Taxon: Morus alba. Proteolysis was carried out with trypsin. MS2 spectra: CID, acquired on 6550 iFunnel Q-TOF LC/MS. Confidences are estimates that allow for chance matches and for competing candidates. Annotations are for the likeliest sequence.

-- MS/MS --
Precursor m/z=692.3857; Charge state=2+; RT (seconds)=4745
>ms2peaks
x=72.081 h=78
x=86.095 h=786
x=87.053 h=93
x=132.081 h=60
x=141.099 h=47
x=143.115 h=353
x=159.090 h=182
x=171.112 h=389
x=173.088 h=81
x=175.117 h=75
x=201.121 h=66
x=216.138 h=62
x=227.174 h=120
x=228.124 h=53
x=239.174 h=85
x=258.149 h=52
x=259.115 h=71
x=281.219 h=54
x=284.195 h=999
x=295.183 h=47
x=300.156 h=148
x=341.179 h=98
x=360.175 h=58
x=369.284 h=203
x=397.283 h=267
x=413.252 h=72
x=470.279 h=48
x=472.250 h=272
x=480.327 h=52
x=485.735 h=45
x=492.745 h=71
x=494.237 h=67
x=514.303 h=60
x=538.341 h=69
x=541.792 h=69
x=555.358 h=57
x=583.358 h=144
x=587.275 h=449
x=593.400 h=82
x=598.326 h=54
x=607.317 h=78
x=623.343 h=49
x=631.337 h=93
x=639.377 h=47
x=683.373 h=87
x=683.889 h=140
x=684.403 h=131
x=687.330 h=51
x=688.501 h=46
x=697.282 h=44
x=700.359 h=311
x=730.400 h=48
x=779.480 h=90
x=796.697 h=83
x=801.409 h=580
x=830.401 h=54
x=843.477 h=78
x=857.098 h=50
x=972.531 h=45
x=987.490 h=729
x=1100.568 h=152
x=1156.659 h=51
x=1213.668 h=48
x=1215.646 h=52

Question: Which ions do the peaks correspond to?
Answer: y1 +R at 175.117 | y4 +PAE at 472.250 | y5 +D at 587.275 | y6 +L at 700.359 | y7 +T at 801.409 | y8 +W at 987.490 | y9 +L at 1100.568 | b2 +AV at 171.112 | b3 +L at 284.195 | b4 +L at 397.283 | b5 +W at 583.358 | b6 +T at 684.403 | y8-NH3++ at 485.735 | y10-H2O++ at 598.326 | b7-H2O at 779.480 | a2 at 143.115 | a4 at 369.284 | precursor-H2O++ at 683.373 | int LL at 227.174 | int LLW at 413.252 | int LLWT at 514.303 | immonium V at 72.081 | immonium L/I at 86.095 | immonium W at 159.090

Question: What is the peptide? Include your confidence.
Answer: AVLLWTLDPAER
Estimated probability: 0.99

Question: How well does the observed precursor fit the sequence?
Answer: The theoretical value, m/z 692.3852, yields a relative error of +0.8 ppm.

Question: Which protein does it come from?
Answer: Annexin (L484_022108, W9QYY2, Morus notabilis), residues 76 to 87.

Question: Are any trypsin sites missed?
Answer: None were missed.

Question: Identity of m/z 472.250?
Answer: The ion y4 gives the peak at m/z 472.250; it corresponds to the last 4 residues (PAER), charge 1+.